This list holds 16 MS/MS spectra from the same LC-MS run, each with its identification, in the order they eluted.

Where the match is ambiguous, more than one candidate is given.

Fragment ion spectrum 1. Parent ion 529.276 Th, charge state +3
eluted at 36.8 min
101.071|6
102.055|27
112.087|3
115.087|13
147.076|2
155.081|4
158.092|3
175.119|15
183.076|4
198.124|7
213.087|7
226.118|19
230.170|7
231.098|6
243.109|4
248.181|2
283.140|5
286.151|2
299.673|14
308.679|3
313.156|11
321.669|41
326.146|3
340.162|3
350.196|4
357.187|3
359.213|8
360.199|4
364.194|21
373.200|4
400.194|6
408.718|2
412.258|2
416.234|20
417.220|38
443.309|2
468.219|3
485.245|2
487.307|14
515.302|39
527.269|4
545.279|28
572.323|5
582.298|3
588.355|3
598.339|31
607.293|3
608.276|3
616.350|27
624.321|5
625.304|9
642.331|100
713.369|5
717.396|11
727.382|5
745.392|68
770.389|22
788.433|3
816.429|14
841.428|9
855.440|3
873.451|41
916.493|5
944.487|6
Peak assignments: y1 +R = 175.119; y3 +GQ = 360.199; y4 +G = 417.220; y5 +Q = 545.279; y6 +P = 642.331; y6(2+) = 321.669; y7 +A = 713.369; y7(2+) = 357.187; y8 +G = 770.389; y9 +A = 841.428; b1 +[TMT6plex]-E = 359.213; b2 +G = 416.234; b3 +V = 515.302; b4 +T = 616.350; b5 +E = 745.392; b6 +A = 816.429; b7 +G = 873.451; b8 +A = 944.487; y1-NH3 = 158.092; y2-NH3 = 286.151; y4-NH3 = 400.194; y6-NH3 = 625.304; y6-NH3(2+) = 313.156; b4-H2O = 598.339; b5-H2O = 727.382; b7-H2O = 855.440; a3 = 487.307; a4 = 588.355; a5 = 717.396; a6 = 788.433; a8 = 916.493; internal PQ-CO = 198.124; internal TE-H2O = 213.087; internal PQ = 226.118; internal TE = 231.098; internal QGG = 243.109; internal PQG = 283.140; internal PQGG = 340.162; internal PQGGQ = 468.219; immonium Q = 101.071; immonium E = 102.055; immonium R-NH3 = 112.087; tag ion = 230.170
Potential peptides:
1) [TMT6plex]-EGVTEAGAPQGGQR (prob. 0.99)

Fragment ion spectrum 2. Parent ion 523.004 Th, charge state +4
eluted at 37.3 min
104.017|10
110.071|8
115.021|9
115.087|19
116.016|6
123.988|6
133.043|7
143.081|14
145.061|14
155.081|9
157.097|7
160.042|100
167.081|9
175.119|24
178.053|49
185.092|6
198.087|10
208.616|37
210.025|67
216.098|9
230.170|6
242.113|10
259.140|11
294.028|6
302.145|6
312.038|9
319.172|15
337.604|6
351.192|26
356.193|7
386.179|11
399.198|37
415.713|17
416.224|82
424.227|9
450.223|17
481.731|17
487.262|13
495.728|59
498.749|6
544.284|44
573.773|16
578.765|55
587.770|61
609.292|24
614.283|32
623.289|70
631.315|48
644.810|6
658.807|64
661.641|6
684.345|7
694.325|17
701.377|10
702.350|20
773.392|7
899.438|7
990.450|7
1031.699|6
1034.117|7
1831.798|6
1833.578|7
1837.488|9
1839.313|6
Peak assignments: y1 +R = 175.119; y3 +GS = 319.172; y4 +P = 416.224; y4(2+) = 208.616; y5 +A = 487.262; y6 +G = 544.284; y7 +S = 631.315; y8 +A = 702.350; y9 +A = 773.392; b4 = 701.377; b4(2+) = 351.192; b5(2+) +E = 415.713; b6 +C[Carbamidomethyl] = 990.450; b6(2+) = 495.728; b8(2+) +PS = 587.770; b9(2+) +A = 623.289; b10(2+) +A = 658.807; b11(2+) +A = 694.325; y3-NH3 = 302.145; y4-NH3 = 399.198; y7-NH3 = 614.283; b4-NH3 = 684.345; b8-H2O(2+) = 578.765; internal AA-CO = 115.087; internal AA = 143.081; internal SG = 145.061; internal PG = 155.081; internal PS-CO = 157.097; internal PS-H2O = 167.081; internal PS = 185.092; internal ASG-H2O = 198.087; internal ASG = 216.098; internal PGS = 242.113; immonium C(cam) = 133.043; tag ion = 230.170
Potential peptides:
1) [TMT6plex]-RAEDEC[Carbamidomethyl]PSAAAASGAPGSR (prob. 0.99)

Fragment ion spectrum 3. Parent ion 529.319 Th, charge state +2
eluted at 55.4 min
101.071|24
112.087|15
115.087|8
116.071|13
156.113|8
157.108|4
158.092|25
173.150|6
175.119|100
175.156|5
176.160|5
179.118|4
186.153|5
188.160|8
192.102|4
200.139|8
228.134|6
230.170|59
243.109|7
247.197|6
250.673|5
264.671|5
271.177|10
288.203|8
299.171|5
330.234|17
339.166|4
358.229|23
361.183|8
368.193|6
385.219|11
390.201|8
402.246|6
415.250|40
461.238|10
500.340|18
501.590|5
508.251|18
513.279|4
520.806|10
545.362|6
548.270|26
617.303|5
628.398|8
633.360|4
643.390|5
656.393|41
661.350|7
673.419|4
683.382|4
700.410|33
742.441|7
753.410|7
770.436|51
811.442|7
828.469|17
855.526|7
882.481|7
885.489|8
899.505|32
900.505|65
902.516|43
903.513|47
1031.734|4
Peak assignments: y1 +R = 175.119; y2 +L = 288.203; y3 +N = 402.246; y5 +LQ = 643.390; y6 +G = 700.410; b1 +[TMT6plex]-Q = 358.229; b2 +G = 415.250; b4 +LQ = 656.393; b5 +N = 770.436; y1-H2O = 157.108; y1-NH3 = 158.092; y2-NH3 = 271.177; y3-NH3 = 385.219; y4-NH3 = 513.279; y6-NH3 = 683.382; b5-NH3 = 753.410; a1 = 330.234; a3 = 500.340; a4 = 628.398; a5 = 742.441; precursor-NH3(2+) = 520.806; internal NL-CO = 200.139; internal NL = 228.134; internal QN = 243.109; internal GLQ = 299.171; immonium Q = 101.071; immonium R-NH3 = 112.087; tag ion = 230.170
Potential peptides:
1) [TMT6plex]-QGLQNLR (prob. 0.98)

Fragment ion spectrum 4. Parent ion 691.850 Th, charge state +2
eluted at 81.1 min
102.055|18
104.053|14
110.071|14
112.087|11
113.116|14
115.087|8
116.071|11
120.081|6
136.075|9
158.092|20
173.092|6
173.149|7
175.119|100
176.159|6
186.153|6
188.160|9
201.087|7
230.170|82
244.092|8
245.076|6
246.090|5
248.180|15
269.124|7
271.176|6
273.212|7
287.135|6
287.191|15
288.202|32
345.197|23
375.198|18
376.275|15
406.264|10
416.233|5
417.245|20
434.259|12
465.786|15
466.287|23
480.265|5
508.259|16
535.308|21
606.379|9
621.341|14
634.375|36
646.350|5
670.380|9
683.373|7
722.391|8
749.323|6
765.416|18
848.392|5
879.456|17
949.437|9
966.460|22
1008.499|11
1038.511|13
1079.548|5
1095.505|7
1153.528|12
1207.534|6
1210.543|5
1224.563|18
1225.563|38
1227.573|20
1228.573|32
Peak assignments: y1 +R = 175.119; y3 +AE = 375.198; y6 +MNE = 749.323; y7 +V = 848.392; y8 +T = 949.437; b1 +[TMT6plex]-G = 287.191; b2 +F = 434.259; b3 +T = 535.308; b4 +V = 634.375; b5 +M = 765.416; b6 +N = 879.456; b7 +E = 1008.499; y1-NH3 = 158.092; y2-NH3 = 287.135; a2 = 406.264; a4 = 606.379; immonium E = 102.055; immonium M = 104.053; immonium R-NH3 = 112.087; immonium F = 120.081; tag ion = 230.170
Potential peptides:
1) [TMT6plex]-GFTVMNEAER (prob. 0.99)

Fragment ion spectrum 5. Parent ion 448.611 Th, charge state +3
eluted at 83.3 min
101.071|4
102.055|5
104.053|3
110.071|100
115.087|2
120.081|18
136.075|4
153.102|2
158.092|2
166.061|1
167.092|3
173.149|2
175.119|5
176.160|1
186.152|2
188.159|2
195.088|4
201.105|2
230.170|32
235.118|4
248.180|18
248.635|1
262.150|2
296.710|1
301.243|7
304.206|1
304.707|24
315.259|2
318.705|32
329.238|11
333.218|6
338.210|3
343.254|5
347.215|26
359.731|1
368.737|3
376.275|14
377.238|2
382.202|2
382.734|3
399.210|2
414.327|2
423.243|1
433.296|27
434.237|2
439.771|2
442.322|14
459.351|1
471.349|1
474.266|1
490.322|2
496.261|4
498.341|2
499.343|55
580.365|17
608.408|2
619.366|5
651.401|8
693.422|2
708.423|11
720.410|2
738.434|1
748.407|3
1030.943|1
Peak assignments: y1 +K[TMT6plex] = 376.275; y2 +G = 433.296; y3 +F = 580.365; y4 +A = 651.401; y5 +G = 708.423; y6(2+) +H = 423.243; b1 +[TMT6plex]-V = 329.238; b2 +L = 442.322; b3 +G = 499.343; b4(2+) +H = 318.705; b5 +G = 693.422; b5(2+) = 347.215; b6(2+) +A = 382.734; b5-H2O(2+) = 338.210; a1 = 301.243; a2 = 414.327; a3 = 471.349; internal GH-CO = 167.092; internal GH = 195.088; immonium H = 110.071; immonium F = 120.081; tag ion = 230.170
Potential peptides:
1) [TMT6plex]-VLGHGAFGK[TMT6plex] (prob. 0.99)

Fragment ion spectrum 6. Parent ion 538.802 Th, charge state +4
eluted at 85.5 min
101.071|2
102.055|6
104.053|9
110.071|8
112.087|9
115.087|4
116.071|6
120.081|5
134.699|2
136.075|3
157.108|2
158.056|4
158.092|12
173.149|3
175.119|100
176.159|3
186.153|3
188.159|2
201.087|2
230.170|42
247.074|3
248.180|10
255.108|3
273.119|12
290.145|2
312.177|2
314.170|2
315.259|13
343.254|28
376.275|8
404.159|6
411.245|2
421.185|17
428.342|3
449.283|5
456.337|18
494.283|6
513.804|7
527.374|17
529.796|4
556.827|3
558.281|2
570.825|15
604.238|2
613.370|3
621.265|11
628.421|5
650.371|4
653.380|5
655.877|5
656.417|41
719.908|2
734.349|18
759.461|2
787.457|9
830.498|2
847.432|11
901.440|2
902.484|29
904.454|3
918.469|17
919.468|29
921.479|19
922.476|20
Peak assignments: y1 +R = 175.119; y2 +H = 312.177; y3 +V = 411.245; y4 +M[Oxidation] = 558.281; b3(2+) +[TMT6plex]-FYK[TMT6plex] = 449.283; b4(2+) +E = 513.804; b5(2+) +N = 570.825; b7(2+) +LG = 655.877; b8(2+) +Q = 719.908; y1-H2O = 157.108; y1-NH3 = 158.092; y4-CH4SO = 494.283; y6-CH4SO = 650.371; immonium Q = 101.071; immonium E = 102.055; immonium M = 104.053; immonium H = 110.071; immonium R-NH3 = 112.087; immonium F = 120.081; immonium Y = 136.075; tag ion = 230.170
Potential peptides:
1) [TMT6plex]-FYK[TMT6plex]ENLGQGVM[Oxidation]VHR (prob. 0.90)

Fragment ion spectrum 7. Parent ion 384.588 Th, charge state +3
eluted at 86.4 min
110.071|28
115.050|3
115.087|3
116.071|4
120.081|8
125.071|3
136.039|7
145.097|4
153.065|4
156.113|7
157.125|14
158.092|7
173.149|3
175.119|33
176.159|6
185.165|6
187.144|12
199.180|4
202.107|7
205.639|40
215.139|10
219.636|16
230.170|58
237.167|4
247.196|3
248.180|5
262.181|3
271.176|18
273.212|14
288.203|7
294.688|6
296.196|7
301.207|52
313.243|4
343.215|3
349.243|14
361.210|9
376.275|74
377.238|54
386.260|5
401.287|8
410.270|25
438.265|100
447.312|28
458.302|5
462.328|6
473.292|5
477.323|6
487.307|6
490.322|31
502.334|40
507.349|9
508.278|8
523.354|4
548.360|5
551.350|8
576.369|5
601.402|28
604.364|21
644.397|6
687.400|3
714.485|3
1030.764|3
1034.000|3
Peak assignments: y1 +R = 175.119; y2 +L = 288.203; y3 +L = 401.287; y4 +T = 502.334; y5 +V = 601.402; y6 +I = 714.485; b1 +[TMT6plex]-A = 301.207; b2 +H = 438.265; b2(2+) = 219.636; b3 +I = 551.350; y1-NH3 = 158.092; y2-NH3 = 271.176; a1 = 273.212; a2 = 410.270; a3 = 523.354; internal TL-CO = 187.144; internal TL = 215.139; immonium H = 110.071; tag ion = 230.170
Potential peptides:
1) [TMT6plex]-AHIVTLLR (prob. 0.99)

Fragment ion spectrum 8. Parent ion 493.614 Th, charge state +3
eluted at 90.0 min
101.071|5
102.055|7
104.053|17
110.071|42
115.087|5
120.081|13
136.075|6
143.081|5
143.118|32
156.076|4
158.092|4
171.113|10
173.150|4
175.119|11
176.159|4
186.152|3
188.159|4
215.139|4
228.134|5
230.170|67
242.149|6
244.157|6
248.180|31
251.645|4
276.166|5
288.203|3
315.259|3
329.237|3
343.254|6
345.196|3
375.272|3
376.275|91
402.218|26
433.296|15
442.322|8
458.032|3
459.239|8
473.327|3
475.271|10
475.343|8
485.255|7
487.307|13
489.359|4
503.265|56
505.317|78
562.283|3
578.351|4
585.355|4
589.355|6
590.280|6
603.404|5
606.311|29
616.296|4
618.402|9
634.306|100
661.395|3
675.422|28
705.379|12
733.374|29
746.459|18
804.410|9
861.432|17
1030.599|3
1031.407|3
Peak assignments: y1 +K[TMT6plex] = 376.275; y2 +E = 505.317; y3 +L = 618.402; y4 +G = 675.422; y5 +A = 746.459; b2 +[TMT6plex]-GD = 402.218; b3 +T = 503.265; b4 +M = 634.306; b5 +V = 733.374; b6 +A = 804.410; b7 +G = 861.432; y2-H2O = 487.307; y2-H2O(2+) = 244.157; b3-H2O = 485.255; b4-H2O = 616.296; a3 = 475.271; a4 = 606.311; a5 = 705.379; internal VA-CO = 143.118; internal VA = 171.113; internal VAG = 228.134; internal AGL = 242.149; immonium E = 102.055; immonium M = 104.053; tag ion = 230.170
Potential peptides:
1) [TMT6plex]-GDTMVAGLEK[TMT6plex] (prob. 0.99)

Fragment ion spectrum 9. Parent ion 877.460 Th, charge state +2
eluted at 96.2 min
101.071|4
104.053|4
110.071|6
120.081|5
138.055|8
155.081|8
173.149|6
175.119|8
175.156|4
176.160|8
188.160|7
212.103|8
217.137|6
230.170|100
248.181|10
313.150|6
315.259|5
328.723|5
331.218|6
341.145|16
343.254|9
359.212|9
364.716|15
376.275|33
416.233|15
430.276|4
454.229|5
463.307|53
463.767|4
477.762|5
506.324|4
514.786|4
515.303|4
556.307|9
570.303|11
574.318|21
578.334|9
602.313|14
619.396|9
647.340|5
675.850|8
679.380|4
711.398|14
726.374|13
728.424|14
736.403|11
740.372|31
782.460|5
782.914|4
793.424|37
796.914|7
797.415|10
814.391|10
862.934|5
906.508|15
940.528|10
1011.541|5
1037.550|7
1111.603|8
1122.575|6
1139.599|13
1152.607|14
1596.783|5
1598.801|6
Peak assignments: y1 +K[TMT6plex] = 376.275; y2 +S = 463.307; y4 +GV = 619.396; y5 +Y = 782.460; y7 +SA = 940.528; y9 +PD = 1152.607; b1 +[TMT6plex]-E = 359.212; b2 +G = 416.233; b3 +W = 602.313; b5 +PD = 814.391; y8-H2O = 1037.550; a1 = 331.218; a3 = 574.318; tag ion = 230.170
Potential peptides:
1) [TMT6plex]-EGWPDSAYGVSK[TMT6plex] (prob. 0.99)

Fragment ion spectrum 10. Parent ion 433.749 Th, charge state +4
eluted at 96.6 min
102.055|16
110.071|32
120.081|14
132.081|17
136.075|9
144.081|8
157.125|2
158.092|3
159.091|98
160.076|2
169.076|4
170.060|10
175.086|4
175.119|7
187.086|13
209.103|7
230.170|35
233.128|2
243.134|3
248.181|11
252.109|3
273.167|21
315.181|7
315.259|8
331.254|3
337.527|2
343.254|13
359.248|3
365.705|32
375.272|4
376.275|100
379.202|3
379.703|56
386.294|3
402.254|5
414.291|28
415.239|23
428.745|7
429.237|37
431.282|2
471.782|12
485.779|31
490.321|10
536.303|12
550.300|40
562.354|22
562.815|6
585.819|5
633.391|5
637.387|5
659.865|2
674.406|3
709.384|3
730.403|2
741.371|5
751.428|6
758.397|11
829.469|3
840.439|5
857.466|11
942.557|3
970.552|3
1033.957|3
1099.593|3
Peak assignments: y1 +K[TMT6plex] = 376.275; y2 +W = 562.354; y3 +A = 633.391; b3(2+) +[TMT6plex]-REN = 315.181; b4 +E = 758.397; b4(2+) = 379.703; b5 +V = 857.466; b5(2+) = 429.237; b6 +L = 970.552; b6(2+) = 485.779; b7 +E = 1099.593; b7(2+) = 550.300; b8(2+) +A = 585.819; y1-NH3 = 359.248; y2-NH3(2+) = 273.167; b4-NH3 = 741.371; b5-NH3 = 840.439; a4 = 730.403; a5 = 829.469; a6 = 942.557; internal LE = 243.134; immonium E = 102.055; immonium W = 159.091; tag ion = 230.170
Potential peptides:
1) [TMT6plex]-RENEVLEAWK[TMT6plex] (prob. 0.99)

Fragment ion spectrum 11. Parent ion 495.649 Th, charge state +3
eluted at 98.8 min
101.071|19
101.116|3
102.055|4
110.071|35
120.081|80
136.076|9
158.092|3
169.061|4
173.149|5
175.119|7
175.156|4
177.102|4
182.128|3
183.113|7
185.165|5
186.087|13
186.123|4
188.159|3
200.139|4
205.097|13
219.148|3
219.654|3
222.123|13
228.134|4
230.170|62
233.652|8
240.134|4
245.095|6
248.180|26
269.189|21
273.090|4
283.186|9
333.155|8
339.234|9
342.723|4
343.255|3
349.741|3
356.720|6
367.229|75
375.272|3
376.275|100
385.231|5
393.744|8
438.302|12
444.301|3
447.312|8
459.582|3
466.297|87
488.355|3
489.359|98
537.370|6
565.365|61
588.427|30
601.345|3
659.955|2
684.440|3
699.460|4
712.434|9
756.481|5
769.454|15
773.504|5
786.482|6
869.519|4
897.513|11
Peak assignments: y1 +K[TMT6plex] = 376.275; y2 +I = 489.359; y3 +V = 588.427; y5 +GQ = 773.504; b1 +[TMT6plex]-H = 367.229; b2 +V = 466.297; b2(2+) = 233.652; b3 +V = 565.365; b3(2+) = 283.186; b4 +F = 712.434; b4(2+) = 356.720; b5 +G = 769.454; b5(2+) = 385.231; b6 +Q = 897.513; y4-NH3 = 699.460; y5-NH3 = 756.481; a1 = 339.234; a2 = 438.302; a3 = 537.370; a4 = 684.440; a6 = 869.519; internal GQ-CO = 158.092; internal FG-CO = 177.102; internal GQ = 186.087; internal QV-CO = 200.139; internal FG = 205.097; internal QV = 228.134; internal FGQ = 333.155; immonium Q = 101.071; immonium H = 110.071; immonium F = 120.081; tag ion = 230.170
Potential peptides:
1) [TMT6plex]-HVVFGQVIK[TMT6plex] (prob. 0.99)

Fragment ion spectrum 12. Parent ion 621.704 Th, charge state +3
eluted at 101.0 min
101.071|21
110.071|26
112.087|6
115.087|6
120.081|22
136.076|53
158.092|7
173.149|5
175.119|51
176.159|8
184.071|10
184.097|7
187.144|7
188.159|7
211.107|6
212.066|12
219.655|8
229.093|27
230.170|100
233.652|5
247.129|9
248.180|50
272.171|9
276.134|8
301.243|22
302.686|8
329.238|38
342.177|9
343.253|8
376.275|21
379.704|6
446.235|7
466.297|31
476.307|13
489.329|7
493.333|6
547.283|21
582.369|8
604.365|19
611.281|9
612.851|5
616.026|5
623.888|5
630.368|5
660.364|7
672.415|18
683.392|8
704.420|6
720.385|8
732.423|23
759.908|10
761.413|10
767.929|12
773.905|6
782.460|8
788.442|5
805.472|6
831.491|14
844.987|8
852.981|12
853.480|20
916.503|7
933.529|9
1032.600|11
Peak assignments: y1 +R = 175.119; y5 = 805.472; y6 +Q = 933.529; y7 +V = 1032.600; y9(2+) +QV = 630.368; y11(2+) +FQ = 767.929; b1 +[TMT6plex]-V = 329.238; b2 +F = 476.307; b3 +Q = 604.365; b4 +Q = 732.423; b5 +V = 831.491; b11(2+) = 844.987; y1-NH3 = 158.092; y5-NH3 = 788.442; y6-NH3 = 916.503; a1 = 301.243; precursor-NH3(3+) = 616.026; immonium Q = 101.071; immonium R-NH3 = 112.087; immonium F = 120.081; tag ion = 230.170
Potential peptides:
1) [TMT6plex]-VFQQVVQASK[TMT6plex]DR (prob. 0.90)

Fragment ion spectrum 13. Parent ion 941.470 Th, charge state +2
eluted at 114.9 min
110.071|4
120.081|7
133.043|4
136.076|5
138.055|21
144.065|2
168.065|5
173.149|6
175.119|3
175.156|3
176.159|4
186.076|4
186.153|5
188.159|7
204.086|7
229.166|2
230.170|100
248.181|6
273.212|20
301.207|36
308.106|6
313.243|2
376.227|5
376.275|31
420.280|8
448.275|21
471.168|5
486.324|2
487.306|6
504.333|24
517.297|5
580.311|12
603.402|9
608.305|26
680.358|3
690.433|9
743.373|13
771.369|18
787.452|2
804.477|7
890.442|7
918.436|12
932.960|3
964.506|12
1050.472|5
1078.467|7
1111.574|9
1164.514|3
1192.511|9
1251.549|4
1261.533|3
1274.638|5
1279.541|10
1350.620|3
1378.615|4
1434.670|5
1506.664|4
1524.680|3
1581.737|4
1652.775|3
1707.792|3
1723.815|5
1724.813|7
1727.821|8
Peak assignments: y1 +K[TMT6plex] = 376.275; y2 +Q = 504.333; y3 +V = 603.402; y4 +S = 690.433; y5 +N = 804.477; y6 +C[Carbamidomethyl] = 964.506; y7 +F = 1111.574; y8 +Y = 1274.638; y9 +C[Carbamidomethyl] = 1434.670; y10 +F = 1581.737; b1 +[TMT6plex]-A = 301.207; b2 +F = 448.275; b3 +C[Carbamidomethyl] = 608.305; b4 +Y = 771.369; b5 +F = 918.436; b6 +C[Carbamidomethyl] = 1078.467; b7 +N = 1192.511; b8 +S = 1279.541; b9 +V = 1378.615; b10 +Q = 1506.664; y2-H2O = 486.324; y2-NH3 = 487.306; y5-NH3 = 787.452; b8-H2O = 1261.533; a1 = 273.212; a2 = 420.280; a3 = 580.311; a4 = 743.373; a5 = 890.442; a6 = 1050.472; a7 = 1164.514; a8 = 1251.549; a9 = 1350.620; precursor-NH3(2+) = 932.960; internal FC[Carbamidomethyl] = 308.106; internal FC[Carbamidomethyl]Y = 471.168; immonium F = 120.081; immonium C(cam) = 133.043; immonium Y = 136.076; tag ion = 230.170
Potential peptides:
1) [TMT6plex]-AFC[Carbamidomethyl]YFC[Carbamidomethyl]NSVQK[TMT6plex] (prob. 0.99)

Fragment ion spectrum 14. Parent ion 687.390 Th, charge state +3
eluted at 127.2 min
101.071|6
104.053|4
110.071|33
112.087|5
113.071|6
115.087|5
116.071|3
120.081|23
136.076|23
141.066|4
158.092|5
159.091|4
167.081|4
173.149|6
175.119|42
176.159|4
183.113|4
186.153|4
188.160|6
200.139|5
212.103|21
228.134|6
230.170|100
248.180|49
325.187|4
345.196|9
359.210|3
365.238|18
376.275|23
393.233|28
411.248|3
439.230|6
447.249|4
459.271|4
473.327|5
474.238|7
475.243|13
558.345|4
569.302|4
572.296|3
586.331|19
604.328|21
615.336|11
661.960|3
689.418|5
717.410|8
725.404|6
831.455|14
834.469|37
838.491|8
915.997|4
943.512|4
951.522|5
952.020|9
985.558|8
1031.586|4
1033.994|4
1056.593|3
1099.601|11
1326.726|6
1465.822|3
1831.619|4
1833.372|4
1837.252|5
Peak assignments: y1 +R = 175.119; y5 = 586.331; y14(2+) = 834.469; b1 +[TMT6plex]-Y = 393.233; b3 +PN = 604.328; b4 +I = 717.410; b5 +N = 831.455; y1-NH3 = 158.092; y5-NH3 = 569.302; y6-NH3 = 725.404; y7-NH3 = 838.491; y8-NH3 = 985.558; y9-NH3 = 1099.601; y11-NH3 = 1326.726; a1 = 365.238; a4 = 689.418; internal PNI = 325.187; internal PNIN = 439.230; immonium Q = 101.071; immonium R-NH3 = 112.087; immonium F = 120.081; immonium Y = 136.076; tag ion = 230.170
Potential peptides:
1) [TMT6plex]-YPNININFLRPSQVR (prob. 0.90)

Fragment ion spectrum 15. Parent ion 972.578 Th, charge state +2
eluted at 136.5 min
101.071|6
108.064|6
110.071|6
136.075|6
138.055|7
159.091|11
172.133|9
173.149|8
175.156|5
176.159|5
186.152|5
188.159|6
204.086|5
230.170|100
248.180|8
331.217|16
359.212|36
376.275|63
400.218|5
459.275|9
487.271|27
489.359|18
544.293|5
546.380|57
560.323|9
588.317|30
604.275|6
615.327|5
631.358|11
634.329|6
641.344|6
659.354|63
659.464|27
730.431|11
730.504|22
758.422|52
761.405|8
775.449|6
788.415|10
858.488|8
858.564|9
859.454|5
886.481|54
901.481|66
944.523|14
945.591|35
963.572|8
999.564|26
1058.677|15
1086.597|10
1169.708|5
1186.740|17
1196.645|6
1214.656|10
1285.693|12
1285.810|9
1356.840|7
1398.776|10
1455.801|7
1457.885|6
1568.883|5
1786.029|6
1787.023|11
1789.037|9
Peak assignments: y1 +K[TMT6plex] = 376.275; y2 +L = 489.359; y3 +G = 546.380; y4 +L = 659.464; y5 +A = 730.504; y6 +Q = 858.564; y7 +S = 945.591; y8 +I = 1058.677; y9 +Q = 1186.740; y10 +V = 1285.810; y11 +A = 1356.840; y12 +T = 1457.885; b1 +[TMT6plex]-E = 359.212; b2 +Q = 487.271; b3 +T = 588.317; b4 +A = 659.354; b5 +V = 758.422; b6 +Q = 886.481; b7 +I = 999.564; b8 +S = 1086.597; b9 +Q = 1214.656; b10 +A = 1285.693; b11 +L = 1398.776; b12 +G = 1455.801; b13 +L = 1568.883; y9-NH3 = 1169.708; b4-H2O = 641.344; b9-H2O = 1196.645; a1 = 331.217; a2 = 459.275; a3 = 560.323; a4 = 631.358; a5 = 730.431; a6 = 858.488; precursor-H2O(2+) = 963.572; internal QTAV = 400.218; immonium Q = 101.071; tag ion = 230.170
Potential peptides:
1) [TMT6plex]-EQTAVQISQALGLK[TMT6plex] (prob. 0.99)

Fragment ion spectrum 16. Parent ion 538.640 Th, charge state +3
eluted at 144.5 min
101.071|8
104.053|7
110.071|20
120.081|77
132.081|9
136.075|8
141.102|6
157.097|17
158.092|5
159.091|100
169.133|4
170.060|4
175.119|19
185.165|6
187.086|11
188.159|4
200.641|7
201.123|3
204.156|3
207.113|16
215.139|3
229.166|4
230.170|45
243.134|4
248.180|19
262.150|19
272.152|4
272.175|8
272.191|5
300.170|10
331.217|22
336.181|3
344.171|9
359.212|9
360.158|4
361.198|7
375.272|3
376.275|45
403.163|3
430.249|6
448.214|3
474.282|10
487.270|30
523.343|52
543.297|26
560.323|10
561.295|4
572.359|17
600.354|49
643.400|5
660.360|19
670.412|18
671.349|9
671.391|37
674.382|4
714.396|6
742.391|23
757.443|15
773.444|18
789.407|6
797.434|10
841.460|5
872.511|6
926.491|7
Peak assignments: y1 +R = 175.119; y2 +W = 361.198; y3 +L = 474.282; y4 +W = 660.360; y5 +L = 773.444; y6 +V = 872.511; b1 +[TMT6plex]-T = 331.217; b3 +PD = 543.297; b4 +Q = 671.349; b5 +A = 742.391; b6 +V = 841.460; y1-NH3 = 158.092; y2-NH3 = 344.171; a5 = 714.396; immonium Q = 101.071; immonium W = 159.091; tag ion = 230.170
Potential peptides:
1) [TMT6plex]-TPDQAVLWLWR (prob. 0.99)

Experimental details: Derived from Mus musculus. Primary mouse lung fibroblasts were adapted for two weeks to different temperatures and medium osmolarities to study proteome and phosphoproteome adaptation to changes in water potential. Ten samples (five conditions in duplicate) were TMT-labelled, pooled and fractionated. Conditions of this sample: material: primary lung fibroblasts; tmt channels: control, hypoosmotic, hyperosmotic, low temperature, high temperature (duplicates) mixed in one run. Proteins were cut into peptides with trypsin. Data were collected with HCD fragmentation on Q Exactive.